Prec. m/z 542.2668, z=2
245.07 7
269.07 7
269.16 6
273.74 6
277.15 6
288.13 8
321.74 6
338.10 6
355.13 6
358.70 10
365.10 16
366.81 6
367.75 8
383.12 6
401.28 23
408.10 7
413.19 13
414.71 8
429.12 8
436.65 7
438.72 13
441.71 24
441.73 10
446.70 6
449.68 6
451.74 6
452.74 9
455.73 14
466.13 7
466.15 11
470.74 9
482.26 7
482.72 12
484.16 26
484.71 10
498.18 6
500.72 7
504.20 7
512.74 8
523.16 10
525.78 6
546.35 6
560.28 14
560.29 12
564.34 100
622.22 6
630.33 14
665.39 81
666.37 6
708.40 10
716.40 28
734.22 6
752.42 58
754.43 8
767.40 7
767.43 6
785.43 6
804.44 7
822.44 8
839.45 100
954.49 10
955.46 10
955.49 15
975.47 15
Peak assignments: y3 +LLR at 401.28; y4 +Y at 564.34; y5 +T at 665.39; y6 +S at 752.42; y7 +S at 839.45; y8 +D at 954.49; b2 +ED at 245.07; YL internal at 277.15
Peptide candidates: {"EDSSTYLLR": "99%"}
Modifications: none
Calculated mass: 1082.5244 Da
Mass error: -4.9 ppm
Intensity explained: 42%
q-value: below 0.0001
Neutral mass: 1082.519 Da

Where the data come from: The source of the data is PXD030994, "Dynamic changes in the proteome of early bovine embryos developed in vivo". Sampled organism(s): Bos taurus. Sample details: strain: Holstein (donor dams); material: pooled embryos; setting: developed in vivo; time: blastocyst. The digesting enzyme was trypsin. MS/MS acquired on timsTOF Pro.